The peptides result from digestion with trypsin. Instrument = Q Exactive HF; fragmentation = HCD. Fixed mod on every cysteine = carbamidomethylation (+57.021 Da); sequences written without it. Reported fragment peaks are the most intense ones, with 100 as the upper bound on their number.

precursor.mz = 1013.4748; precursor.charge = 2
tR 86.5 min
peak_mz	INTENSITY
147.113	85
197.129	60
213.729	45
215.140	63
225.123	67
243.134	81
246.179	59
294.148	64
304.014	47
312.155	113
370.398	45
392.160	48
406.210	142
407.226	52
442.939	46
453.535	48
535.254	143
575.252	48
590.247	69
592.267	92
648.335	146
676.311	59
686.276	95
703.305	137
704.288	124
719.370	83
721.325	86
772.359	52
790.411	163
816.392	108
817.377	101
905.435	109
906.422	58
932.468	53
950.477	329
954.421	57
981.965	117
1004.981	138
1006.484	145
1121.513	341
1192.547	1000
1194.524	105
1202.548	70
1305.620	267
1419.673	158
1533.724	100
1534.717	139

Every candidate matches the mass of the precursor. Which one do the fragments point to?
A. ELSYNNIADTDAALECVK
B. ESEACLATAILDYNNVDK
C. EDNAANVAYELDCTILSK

A fits best. Tally of matched b and y ions: 16 for A, 2 for B and 1 for C.

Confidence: 0.99
Interpreted peaks:
147.113 → y1
215.140 → a2
225.123 → b2-H2O
243.134 → b2
246.179 → y2
312.155 → b3-H2O
406.210 → y3
535.254 → y4
590.247 → b5-NH3
648.335 → y5
703.305 → b6-H2O
704.288 → b6-NH3
719.370 → y6
721.325 → b6
790.411 → y7
816.392 → b7-H2O
817.377 → b7-NH3
905.435 → b8
1006.484 → y9
1121.513 → b10
1192.547 → y11
1305.620 → y12
1419.673 → y13
1533.724 → y14
1534.717 → y14 iso1